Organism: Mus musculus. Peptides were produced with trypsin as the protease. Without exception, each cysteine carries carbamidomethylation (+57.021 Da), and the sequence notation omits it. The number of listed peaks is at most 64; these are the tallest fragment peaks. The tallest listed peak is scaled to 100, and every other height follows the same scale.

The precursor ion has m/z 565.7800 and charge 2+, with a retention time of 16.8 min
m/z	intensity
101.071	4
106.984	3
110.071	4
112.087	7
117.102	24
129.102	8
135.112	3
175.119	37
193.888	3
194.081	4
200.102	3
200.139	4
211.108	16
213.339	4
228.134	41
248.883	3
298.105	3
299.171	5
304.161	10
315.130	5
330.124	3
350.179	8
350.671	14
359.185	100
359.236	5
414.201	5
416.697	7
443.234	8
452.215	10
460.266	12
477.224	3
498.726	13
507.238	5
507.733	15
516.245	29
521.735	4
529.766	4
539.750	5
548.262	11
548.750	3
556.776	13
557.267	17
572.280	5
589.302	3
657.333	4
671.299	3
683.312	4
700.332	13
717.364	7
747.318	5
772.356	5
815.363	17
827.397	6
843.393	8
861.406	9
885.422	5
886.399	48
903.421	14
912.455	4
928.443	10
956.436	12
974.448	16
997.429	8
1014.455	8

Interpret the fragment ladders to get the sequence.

With m/z 565.7800 and charge 2+, the precursor has a neutral mass of 1129.545 Da.

y ladder (C-terminus first), start = water + proton (19.018):
y1 175.119: +156.101 = R
y2 304.161: +129.042 = E
y3 460.266: +156.105 = R
y4 589.302: +129.036 = E
y5 717.364: +128.062 = Q
y7 903.421: +186.057 = a gap that may be A + D, or E + G (this step gives no order)
Last y -> MH+ (whole peptide): 227.13 = a gap that may be A + R, or L/I + N, or Q + V (this step gives no order)

The b ions, taken from the N-terminus, build up from a proton (1.007):
b2 228.134: +227.127 = a gap that may be A + R, or L/I + N, or Q + V (this step gives no order)
b3 299.171: +71.037 = A
b4 414.201: +115.030 = D
b6 671.299: +257.098 = a gap that may be A + W, or C(+57.02) + P, or E + Q (this step gives no order)
b7 827.397: +156.098 = R
b8 956.436: +129.039 = E
What is left from the last b ion to MH+ less water: 156.11 = R

So far the sequence reads [227.127]ADQERER, with masses in place of the unread parts.

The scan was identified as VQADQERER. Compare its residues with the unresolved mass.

Gap 227.127 -> VQ (227.127)
Total: 1129.548 Da calculated, 1129.545 Da from the precursor.

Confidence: 0.99
Labelled peaks: Q immonium = 101.07; R-NH3 immonium = 112.09; y1 = 175.12; int QA = 200.10; a2 = 200.14; b2-NH3 = 211.11; b2 = 228.13; b3 = 299.17; y2 = 304.16; int QAD = 315.13; y5-H2O²⁺ = 350.18; y5-NH3²⁺ = 350.67; y5²⁺ = 359.19; b4 = 414.20; y6²⁺ = 416.70; y3-NH3 = 443.23; y7²⁺ = 452.22; y3 = 460.27; y8-H2O²⁺ = 507.24; y8-NH3²⁺ = 507.73; y8²⁺ = 516.25; prec-H2O²⁺ = 556.78; prec-NH3²⁺ = 557.27; y4-NH3 = 572.28; y4 = 589.30; b6 = 671.30; y5-NH3 = 700.33; y5 = 717.36; y6-NH3 = 815.36; b7 = 827.40; y7-H2O = 885.42; y7-NH3 = 886.40; y7 = 903.42; a8 = 928.44; b8 = 956.44; y8-NH3 = 1014.46